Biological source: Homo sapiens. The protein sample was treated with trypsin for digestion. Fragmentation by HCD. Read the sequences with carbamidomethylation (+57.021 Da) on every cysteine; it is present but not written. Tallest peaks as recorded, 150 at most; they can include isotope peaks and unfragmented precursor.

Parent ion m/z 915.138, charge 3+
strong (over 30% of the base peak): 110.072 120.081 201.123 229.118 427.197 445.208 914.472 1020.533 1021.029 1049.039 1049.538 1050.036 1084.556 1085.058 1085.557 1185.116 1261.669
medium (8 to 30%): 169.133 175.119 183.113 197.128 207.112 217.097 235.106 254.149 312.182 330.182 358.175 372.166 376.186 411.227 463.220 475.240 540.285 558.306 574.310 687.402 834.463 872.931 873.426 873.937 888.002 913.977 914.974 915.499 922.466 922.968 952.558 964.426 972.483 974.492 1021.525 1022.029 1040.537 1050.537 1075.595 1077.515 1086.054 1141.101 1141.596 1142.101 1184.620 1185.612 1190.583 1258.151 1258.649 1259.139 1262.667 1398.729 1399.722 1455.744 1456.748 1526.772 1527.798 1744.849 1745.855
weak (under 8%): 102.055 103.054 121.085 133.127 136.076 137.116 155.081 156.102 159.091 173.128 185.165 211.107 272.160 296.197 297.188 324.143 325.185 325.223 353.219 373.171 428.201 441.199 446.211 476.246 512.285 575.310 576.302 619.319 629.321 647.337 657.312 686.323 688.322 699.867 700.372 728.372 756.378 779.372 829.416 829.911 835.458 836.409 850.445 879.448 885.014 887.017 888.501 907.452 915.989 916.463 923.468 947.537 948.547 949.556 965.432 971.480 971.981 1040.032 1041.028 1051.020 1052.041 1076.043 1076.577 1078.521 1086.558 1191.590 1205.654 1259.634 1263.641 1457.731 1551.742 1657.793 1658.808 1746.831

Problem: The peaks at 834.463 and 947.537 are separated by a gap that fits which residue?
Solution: Delta = 113.074; match: leucine or isoleucine (L/I) (residue mass 113.084).

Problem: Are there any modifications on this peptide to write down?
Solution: Modifications to report: none.

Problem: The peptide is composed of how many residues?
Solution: 25 residues.

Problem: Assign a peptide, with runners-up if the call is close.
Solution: EVFSLAGPVVSMAGHGEQLFIVYHR
Match probability: 99%

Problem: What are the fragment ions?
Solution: 175.119 [y1+], 312.182 [y2+], 475.240 [y3+], 574.310 [y4+], 687.402 [y5+], 834.463 [y6+], 947.537 [y7+], 1075.595 [y8+], 1261.669 [y10+], 1398.729 [y11+], 699.867 [y11++], 1455.744 [y12+], 728.372 [y12++], 1526.772 [y13+], 829.416 [y14++], 1744.849 [y15+], 872.931 [y15++], 922.466 [y16++], 1020.533 [y18++], 1049.039 [y19++], 1084.556 [y20++], 1141.101 [y21++], 1184.620 [y22++], 1258.151 [y23++], 229.118 [b2+], 376.186 [b3+], 463.220 [b4+], 576.302 [b5+], 647.337 [b6+], 1040.032 [y19-H2O++], 1076.043 [y20-NH3++], 211.107 [b2-H2O+], 358.175 [b3-H2O+], 445.208 [b4-H2O+], 629.321 [b6-H2O+], 102.055 [a1+], 201.123 [a2+], 155.081 [int. GP], 169.133 [int. PV-CO], 197.128 [int. PV], 207.112 [int. FS-CO], 217.097 [int. FS-H2O], 235.106 [int. FS], 254.149 [int. GPV], 272.160 [int. SLA], 296.197 [int. PVV], 325.185 [int. AGPV], 353.219 [int. GPVV], 110.072 [immonium H], 120.081 [immonium F], 136.076 [immonium Y], 121.085 [immonium F isotope], 446.211 [b4-H2O+ isotope], 476.246 [y3+ isotope], 575.310 [y4+ isotope], 700.372 [y11++ isotope], 829.911 [y14++ isotope], 873.426 [y15++ isotope], 922.968 [y16++ isotope], 923.468 [y16++ 2nd isotope], 948.547 [y7+ isotope], 949.556 [y7+ 2nd isotope], 1021.029 [y18++ isotope], 1021.525 [y18++ 2nd isotope], 1022.029 [y18++ 3rd isotope], 1040.537 [y19-H2O++ isotope], 1049.538 [y19++ isotope], 1050.036 [y19++ 2nd isotope], 1050.537 [y19++ 3rd isotope], 1085.058 [y20++ isotope], 1085.557 [y20++ 2nd isotope], 1086.054 [y20++ 3rd isotope], 1141.596 [y21++ isotope], 1142.101 [y21++ 2nd isotope], 1185.116 [y22++ isotope], 1185.612 [y22++ 2nd isotope], 1258.649 [y23++ isotope], 1259.139 [y23++ 2nd isotope], 1259.634 [y23++ 3rd isotope], 1262.667 [y10+ isotope], 1399.722 [y11+ isotope], 1456.748 [y12+ isotope], 1745.855 [y15+ isotope]

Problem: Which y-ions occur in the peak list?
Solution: y1, y2, y3, y4, y5, y6, y7, y8, y10, y11, y12, y13, y14, y15, y16, y18, y19, y20, y21, y22 and y23.

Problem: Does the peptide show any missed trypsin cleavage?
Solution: None.

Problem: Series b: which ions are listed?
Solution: b2, b3, b4, b5 and b6.

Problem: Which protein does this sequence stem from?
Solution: WD repeat and HMG-box DNA-binding protein 1 (WDHD1, O75717), residues 565 to 589.